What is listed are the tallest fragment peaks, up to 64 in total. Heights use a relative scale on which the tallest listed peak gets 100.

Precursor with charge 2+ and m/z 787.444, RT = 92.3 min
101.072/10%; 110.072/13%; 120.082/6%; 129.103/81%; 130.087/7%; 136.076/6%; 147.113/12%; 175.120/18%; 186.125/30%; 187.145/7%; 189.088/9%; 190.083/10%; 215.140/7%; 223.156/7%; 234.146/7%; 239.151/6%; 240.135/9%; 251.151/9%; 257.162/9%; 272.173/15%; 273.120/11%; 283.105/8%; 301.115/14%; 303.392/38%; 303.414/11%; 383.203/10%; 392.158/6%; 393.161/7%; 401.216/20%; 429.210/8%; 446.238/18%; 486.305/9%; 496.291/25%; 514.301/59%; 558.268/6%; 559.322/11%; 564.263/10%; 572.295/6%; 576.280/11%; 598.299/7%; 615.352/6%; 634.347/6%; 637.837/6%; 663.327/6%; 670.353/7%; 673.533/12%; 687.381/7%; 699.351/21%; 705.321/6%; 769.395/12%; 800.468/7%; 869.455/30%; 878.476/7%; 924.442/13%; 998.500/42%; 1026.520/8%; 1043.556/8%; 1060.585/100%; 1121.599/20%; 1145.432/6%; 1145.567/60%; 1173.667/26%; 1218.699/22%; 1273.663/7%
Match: SGAGKLPYLQIGNQK [99%]
Chemical formula: C70H116N20O21; Calculated monoisotopic mass: 1572.8624 Da; Cleavages seen: 8 of 14; Precursor neutral mass: 1572.873 Da
Identified fragments: 147.11 y1, 446.24 y4, 559.32 y5, 687.38 y6, 800.47 y7, 1060.59 y9, 1173.67 y10, 273.12 b4, 401.22 b5, 514.30 b6, 129.10 y1-H2O, 130.09 y1-NH3, 257.16 y2-H2O, 429.21 y4-NH3, 670.35 y6-NH3, 1043.56 y9-NH3, 383.20 b5-H2O, 496.29 b6-H2O, 486.31 a6, 615.35 int(PYLQI), 101.07 Q immonium, 136.08 Y immonium

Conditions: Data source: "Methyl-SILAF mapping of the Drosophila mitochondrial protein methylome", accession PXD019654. The sample was prepared from Drosophila melanogaster. Protease used: trypsin. Fragmentation mode: HCD.